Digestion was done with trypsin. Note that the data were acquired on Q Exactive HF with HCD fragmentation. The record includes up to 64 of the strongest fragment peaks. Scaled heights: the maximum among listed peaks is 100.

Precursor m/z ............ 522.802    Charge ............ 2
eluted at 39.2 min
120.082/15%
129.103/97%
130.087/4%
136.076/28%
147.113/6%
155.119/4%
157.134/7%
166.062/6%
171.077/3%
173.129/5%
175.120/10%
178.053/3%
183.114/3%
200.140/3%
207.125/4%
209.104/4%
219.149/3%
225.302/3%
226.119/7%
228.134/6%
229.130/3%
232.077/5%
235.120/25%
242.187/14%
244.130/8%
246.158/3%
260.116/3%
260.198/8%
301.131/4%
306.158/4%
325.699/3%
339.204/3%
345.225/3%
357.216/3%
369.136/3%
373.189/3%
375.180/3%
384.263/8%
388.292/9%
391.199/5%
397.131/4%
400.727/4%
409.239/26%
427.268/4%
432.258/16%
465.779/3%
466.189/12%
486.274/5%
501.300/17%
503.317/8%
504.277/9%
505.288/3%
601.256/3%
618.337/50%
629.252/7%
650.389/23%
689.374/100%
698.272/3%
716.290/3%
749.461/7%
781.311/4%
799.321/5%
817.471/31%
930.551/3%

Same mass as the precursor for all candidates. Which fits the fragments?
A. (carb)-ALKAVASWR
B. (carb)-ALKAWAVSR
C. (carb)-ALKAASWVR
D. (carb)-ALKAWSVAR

Option D: (carb)-ALKAWSVAR. How many b and y ions match? 9 for A, 10 for B, 9 for C and 12 for D.

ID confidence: 85%
Annotation:
* 689.374 = y6
* 618.337 = y5
* 817.471 = y7
* 409.239 = y7^2
* 432.258 = y4
* 175.120 = y1
* 228.134 = b2
* 427.268 = b4
* 400.727 = y7-17^2
* 465.779 = y8^2
* 200.140 = a2
* 930.551 = y8
* 339.204 = b3-17
* 229.130 = y2-17
* 345.225 = y3
* 246.158 = y2
* 373.189 = int(WSV)